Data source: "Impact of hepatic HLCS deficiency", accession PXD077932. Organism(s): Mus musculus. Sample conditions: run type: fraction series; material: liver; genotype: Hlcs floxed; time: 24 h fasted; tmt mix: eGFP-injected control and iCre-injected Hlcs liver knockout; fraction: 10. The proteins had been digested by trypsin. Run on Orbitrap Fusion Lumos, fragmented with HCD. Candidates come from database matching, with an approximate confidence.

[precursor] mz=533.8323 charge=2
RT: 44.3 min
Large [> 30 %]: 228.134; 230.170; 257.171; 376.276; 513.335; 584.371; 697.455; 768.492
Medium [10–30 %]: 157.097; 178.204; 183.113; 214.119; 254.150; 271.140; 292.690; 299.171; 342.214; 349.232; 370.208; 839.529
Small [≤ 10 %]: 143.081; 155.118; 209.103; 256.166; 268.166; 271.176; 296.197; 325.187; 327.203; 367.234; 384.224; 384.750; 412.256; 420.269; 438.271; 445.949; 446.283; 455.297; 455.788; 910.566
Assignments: 584.371 [y(3)], 376.276 [y(1)], 697.455 [y(4)], 230.170 [tag ion], 342.214 [a(3)], 370.208 [b(3)], 349.232 [y(4)++]
Best match: QLQLHAK(+229.16) - 60%; else QLQLAHK(+229.16) - 10%; else another sequence or form - 30%
Observed mass: 1065.650 Da